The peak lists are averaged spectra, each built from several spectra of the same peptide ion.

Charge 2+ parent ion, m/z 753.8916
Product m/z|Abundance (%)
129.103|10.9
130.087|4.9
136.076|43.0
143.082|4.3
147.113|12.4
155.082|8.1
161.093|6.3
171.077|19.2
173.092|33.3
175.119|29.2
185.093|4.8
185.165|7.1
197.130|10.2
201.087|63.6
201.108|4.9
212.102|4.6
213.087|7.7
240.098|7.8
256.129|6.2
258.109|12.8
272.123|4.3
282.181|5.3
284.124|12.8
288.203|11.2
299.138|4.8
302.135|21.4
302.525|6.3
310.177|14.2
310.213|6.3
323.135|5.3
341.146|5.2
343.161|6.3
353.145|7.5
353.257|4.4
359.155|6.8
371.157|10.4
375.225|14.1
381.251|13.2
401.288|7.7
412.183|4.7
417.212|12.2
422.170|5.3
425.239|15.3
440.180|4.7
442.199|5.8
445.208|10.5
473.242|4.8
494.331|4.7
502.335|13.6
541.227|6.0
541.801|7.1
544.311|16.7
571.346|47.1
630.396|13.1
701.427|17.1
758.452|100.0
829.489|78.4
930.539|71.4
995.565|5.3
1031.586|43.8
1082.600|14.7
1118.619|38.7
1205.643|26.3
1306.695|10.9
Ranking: {"AETSSTTAGAQTLLR": "secure, 99%"}
Explained intensity: 58%; Bonds covered: 13 of 14
Annotated peaks:
ion	m/z
y1 +R	175.119
y2 +L	288.203
y3 +L	401.288
y4 +T	502.335
y5 +Q	630.396
y6 +A	701.427
y7 +G	758.452
y8 +A	829.489
y9 +T	930.539
y10 +T	1031.586
y11 +S	1118.619
y12 +S	1205.643
y13 +T	1306.695
b2 +AE	201.087
b3 +T	302.135
b3-H2O	284.124
b4-H2O	371.157
a2	173.092

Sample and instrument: The biological material was derived from Escherichia coli. Dissociation method: HCD.